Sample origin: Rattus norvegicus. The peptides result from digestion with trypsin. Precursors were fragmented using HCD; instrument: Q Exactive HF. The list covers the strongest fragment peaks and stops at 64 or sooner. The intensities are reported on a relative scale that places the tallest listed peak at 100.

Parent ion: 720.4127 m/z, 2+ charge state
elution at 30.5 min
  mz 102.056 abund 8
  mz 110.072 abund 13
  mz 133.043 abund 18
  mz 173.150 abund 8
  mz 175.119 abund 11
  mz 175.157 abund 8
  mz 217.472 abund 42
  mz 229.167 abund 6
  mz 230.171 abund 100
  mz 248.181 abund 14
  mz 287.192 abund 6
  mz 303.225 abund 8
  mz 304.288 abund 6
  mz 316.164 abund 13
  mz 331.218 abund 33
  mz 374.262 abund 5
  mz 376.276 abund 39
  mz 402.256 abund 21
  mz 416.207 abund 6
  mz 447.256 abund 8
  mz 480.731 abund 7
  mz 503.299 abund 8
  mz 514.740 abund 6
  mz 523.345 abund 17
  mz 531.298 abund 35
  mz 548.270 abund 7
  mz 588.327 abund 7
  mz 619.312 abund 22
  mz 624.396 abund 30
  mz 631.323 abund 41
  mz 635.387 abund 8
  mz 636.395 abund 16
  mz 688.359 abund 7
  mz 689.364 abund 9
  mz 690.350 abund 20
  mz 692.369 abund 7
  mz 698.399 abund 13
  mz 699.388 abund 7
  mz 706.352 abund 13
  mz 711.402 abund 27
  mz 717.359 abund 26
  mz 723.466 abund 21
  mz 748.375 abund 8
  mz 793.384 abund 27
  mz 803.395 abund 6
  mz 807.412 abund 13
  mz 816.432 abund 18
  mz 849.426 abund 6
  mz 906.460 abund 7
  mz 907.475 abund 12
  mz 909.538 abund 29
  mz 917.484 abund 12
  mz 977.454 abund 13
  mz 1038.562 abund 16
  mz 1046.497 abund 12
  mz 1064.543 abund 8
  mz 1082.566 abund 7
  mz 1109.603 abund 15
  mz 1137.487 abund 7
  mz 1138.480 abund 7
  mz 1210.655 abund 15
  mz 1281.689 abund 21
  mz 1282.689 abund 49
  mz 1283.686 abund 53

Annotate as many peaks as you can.
102.056: immonium E
230.171: cleaved tag
303.225: a1
331.218: b1
374.262: a2
376.276: y1
402.256: b2
503.299: a3
523.345: y2
531.298: b3
588.327: b4
624.396: y3
689.364: a5
711.402: parent-H2O++
717.359: b5
723.466: y4
816.432: b6
909.538: y6
917.484: b7
1038.562: y7
1064.543: b8
1109.603: y8

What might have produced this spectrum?
[+229.1629]-TAEGEVTFK[+229.1629] [secure, 99%]

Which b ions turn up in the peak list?
b1, b2, b3, b4, b5, b6, b7 and b8.

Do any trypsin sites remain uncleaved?
Missed sites: 0.

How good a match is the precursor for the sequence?
The computed m/z is 720.4109; the error is therefore +2.4 ppm.

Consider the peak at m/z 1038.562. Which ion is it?
Ion: y7. m/z: 1038.562. Corresponds to the last 7 residues (EGEVTFK), charge 1+.